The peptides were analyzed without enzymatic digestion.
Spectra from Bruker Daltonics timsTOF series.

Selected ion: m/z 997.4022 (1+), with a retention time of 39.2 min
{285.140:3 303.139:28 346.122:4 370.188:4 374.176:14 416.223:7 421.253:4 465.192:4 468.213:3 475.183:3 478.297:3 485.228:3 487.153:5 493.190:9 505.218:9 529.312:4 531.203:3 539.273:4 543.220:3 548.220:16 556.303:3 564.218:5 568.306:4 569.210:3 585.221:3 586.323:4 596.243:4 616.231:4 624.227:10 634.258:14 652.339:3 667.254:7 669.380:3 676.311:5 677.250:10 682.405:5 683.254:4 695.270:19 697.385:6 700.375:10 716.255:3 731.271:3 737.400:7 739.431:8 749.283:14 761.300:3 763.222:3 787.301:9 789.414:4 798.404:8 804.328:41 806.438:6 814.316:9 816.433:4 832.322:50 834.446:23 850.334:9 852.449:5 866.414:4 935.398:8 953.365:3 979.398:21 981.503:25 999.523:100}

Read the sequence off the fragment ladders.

The neutral mass is 996.395 Da for the 1+ precursor at m/z 997.4022.

The y-ion series, read from the C-terminus, with a start of 19.018 (water plus a proton):
y2 303.139: +284.121 = perhaps F + H (order unknown)
y3 374.176: +71.037 = A
y4 505.218: +131.042 = M
y5 634.258: +129.040 = E
y6 749.283: +115.025 = D
y7 850.334: +101.051 = T
Taking the last y ion from MH+ leaves 147.07 = F

b ions: N-terminus first, starting mass one proton (1.007):
b 493.190: +492.183 = a gap (residues unknown)
b 624.227: +131.037 = M
b 695.270: +71.043 = A
b 832.322: +137.052 = H
Remainder from the last b ion to MH+ minus water: 147.07 = F

The matched peptide is FTDEMAHF, calculated mass 996.401 Da.

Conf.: confident, 99%
Labelled peaks: 832.322 b(7), 804.328 a(7), 303.139 y(2), 979.398 prec-H2O, 695.270 b(6), 749.283 y(6), 374.176 y(3), 634.258 y(5), 677.250 b(6)-H2O, 624.227 b(5), 814.316 b(7)-H2O, 850.334 y(7), 493.190 b(4), 505.218 y(4), 346.122 TDE internal, 465.192 a(4), 731.271 y(6)-H2O, 475.183 b(4)-H2O